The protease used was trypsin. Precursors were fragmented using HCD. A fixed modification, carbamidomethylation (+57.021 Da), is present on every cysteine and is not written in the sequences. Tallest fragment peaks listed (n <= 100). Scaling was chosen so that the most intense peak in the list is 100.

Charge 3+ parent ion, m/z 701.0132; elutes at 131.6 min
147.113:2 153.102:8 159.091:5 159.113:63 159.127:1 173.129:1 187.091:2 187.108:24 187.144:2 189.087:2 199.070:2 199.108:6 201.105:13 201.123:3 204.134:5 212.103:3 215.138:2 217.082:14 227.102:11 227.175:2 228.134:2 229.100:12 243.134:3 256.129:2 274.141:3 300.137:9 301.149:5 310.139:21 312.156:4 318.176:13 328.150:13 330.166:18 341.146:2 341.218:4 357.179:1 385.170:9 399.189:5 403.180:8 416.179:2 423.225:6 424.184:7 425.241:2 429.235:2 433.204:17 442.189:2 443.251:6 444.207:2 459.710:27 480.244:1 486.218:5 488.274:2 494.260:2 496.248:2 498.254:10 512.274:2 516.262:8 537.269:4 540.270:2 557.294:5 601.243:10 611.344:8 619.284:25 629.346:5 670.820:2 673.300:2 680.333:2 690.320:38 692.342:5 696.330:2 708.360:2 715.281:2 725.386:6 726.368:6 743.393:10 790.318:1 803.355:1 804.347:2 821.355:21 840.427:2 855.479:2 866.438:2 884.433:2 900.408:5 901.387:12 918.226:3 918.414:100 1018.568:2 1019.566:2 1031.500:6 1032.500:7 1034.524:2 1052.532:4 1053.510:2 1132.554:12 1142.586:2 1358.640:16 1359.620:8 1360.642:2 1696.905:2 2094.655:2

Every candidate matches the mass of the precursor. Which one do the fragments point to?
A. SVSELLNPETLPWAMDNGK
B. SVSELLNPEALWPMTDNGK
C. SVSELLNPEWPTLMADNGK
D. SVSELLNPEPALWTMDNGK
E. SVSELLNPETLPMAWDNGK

E; SVSELLNPETLPMAWDNGK. How many b and y ions does each candidate match? 16 for A, 12 for B, 12 for C, 12 for D and 18 for E.

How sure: confident
Peak identities:
m/z 147.113: y1
m/z 204.134: y2
m/z 318.176: y3
m/z 433.204: y4
m/z 619.284: y5
m/z 690.320: y6
m/z 821.355: y7
m/z 918.414: y8
m/z 459.710: y8++
m/z 1031.500: y9
m/z 1132.554: y10
m/z 1358.640: y12
m/z 187.108: b2
m/z 274.141: b3
m/z 403.180: b4
m/z 516.262: b5
m/z 629.346: b6
m/z 743.393: b7
m/z 301.149: y3-NH3
m/z 416.179: y4-NH3
m/z 673.300: y6-NH3
m/z 803.355: y7-H2O
m/z 900.408: y8-H2O
m/z 901.387: y8-NH3
m/z 670.820: y12-H2O++
m/z 256.129: b3-H2O
m/z 385.170: b4-H2O
m/z 498.254: b5-H2O
m/z 611.344: b6-H2O
m/z 725.386: b7-H2O
m/z 726.368: b7-NH3
m/z 1052.532: b10-H2O
m/z 1053.510: b10-NH3
m/z 159.113: a2
m/z 488.274: a5
m/z 187.144: internal-TL-CO
m/z 189.087: internal-SE-CO
m/z 199.070: internal-SE-H2O
m/z 199.108: internal-PE-CO
m/z 201.105: internal-PM-CO
m/z 212.103: internal-NP
m/z 215.138: internal-TL
m/z 217.082: internal-SE
m/z 227.102: internal-PE
m/z 227.175: internal-LL
m/z 228.134: internal-LN
m/z 229.100: internal-PM
m/z 243.134: internal-EL
m/z 300.137: internal-PMA
m/z 310.139: internal-PET-H2O
m/z 312.156: internal-SEL-H2O
m/z 328.150: internal-PET
m/z 330.166: internal-SEL
m/z 341.146: internal-NPE
m/z 341.218: internal-LLN
m/z 429.235: internal-VSEL
m/z 442.189: internal-NPET
m/z 443.251: internal-SELL
m/z 486.218: internal-PMAW
m/z 601.243: internal-PMAWD
m/z 715.281: internal-PMAWDN
m/z 159.091: immonium W
m/z 1032.500: y9 isotope